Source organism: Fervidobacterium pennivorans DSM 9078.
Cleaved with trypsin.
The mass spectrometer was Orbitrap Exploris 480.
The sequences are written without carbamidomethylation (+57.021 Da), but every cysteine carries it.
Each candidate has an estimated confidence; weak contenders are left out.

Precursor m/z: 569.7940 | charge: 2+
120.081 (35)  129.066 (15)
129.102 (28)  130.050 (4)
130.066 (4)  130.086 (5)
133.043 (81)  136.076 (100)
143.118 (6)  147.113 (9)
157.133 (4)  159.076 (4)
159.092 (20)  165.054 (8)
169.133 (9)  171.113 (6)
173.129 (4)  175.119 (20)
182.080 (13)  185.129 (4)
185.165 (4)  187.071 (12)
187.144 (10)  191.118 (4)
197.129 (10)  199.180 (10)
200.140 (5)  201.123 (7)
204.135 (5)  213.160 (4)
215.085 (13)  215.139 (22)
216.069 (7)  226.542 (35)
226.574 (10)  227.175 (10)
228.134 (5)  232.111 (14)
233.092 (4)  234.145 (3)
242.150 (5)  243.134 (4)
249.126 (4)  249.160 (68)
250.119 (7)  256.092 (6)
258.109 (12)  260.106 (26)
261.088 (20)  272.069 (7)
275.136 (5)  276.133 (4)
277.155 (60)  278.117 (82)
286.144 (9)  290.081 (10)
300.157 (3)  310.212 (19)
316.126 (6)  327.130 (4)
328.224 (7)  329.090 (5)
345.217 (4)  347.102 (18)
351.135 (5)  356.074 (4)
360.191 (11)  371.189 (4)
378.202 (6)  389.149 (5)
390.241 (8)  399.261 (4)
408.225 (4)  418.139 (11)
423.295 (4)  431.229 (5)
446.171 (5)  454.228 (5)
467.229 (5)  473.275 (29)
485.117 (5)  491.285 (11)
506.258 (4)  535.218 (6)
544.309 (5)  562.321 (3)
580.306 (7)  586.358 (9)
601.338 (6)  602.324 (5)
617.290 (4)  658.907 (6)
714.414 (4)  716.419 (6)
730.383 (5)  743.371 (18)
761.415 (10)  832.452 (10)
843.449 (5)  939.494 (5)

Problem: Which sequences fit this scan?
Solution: YLLTIAGECV
Match probability: 99%

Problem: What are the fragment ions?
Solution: y2 278.117 | y5 535.218 | b2 277.155 | b3 390.241 | b4 491.285 | y2-18 260.106 | y3-18 389.149 | y4-18 446.171 | b4-18 473.275 | b5-18 586.358 | b7-18 714.414 | a2 249.160 | internal IAG 242.150 | internal AGE 258.109 | internal LLT-18 310.212 | internal LLT 328.224 | internal GEC-18 329.090 | internal GEC 347.102 | internal LTIA 399.261 | internal AGEC 418.139 | C(cam) immonium 133.043 | Y immonium 136.076

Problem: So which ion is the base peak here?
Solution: For m/z 136.076, the assignment is Y immonium: the immonium ion of tyrosine.